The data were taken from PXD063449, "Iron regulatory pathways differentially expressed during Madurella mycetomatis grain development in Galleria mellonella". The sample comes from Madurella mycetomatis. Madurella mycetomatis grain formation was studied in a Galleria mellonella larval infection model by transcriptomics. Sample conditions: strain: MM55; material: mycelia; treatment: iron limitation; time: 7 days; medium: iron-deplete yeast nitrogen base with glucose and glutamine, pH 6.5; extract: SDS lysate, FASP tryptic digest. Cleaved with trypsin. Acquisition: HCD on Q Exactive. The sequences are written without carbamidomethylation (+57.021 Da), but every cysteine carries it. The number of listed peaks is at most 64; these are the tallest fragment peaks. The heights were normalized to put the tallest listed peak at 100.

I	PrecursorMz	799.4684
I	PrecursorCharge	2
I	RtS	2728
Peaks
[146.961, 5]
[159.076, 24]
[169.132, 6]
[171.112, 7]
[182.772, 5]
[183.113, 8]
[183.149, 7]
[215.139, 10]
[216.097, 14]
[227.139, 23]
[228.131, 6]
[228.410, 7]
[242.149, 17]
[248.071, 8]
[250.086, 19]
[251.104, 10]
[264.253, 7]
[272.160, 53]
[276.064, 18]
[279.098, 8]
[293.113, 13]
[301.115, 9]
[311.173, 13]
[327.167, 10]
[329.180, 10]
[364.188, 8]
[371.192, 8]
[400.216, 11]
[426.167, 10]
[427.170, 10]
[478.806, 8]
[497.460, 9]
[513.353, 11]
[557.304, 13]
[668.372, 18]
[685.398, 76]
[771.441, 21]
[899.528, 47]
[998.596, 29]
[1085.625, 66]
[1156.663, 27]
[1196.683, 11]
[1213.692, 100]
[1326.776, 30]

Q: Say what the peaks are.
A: 685.398 -> y6, 899.528 -> y8, 998.596 -> y9, 1085.625 -> y10, 1156.663 -> y11, 1213.692 -> y12, 1326.776 -> y13, 159.076 -> b2, 272.160 -> b3, 668.372 -> y6-NH3, 171.112 -> int(IG), 215.139 -> int(TI), 216.097 -> int(GAS), 242.149 -> int(IGA), 329.180 -> int(IGAS)

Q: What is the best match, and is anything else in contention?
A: SALIGASVTIPIRDGK, near certain

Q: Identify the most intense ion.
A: mz=1213.692; ion=y12; description=the last 12 residues (GASVTIPIRDGK), charge 1+

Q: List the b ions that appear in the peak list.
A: b2 and b3.

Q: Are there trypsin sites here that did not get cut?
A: Yes, 1; the enzyme did not cut after R13.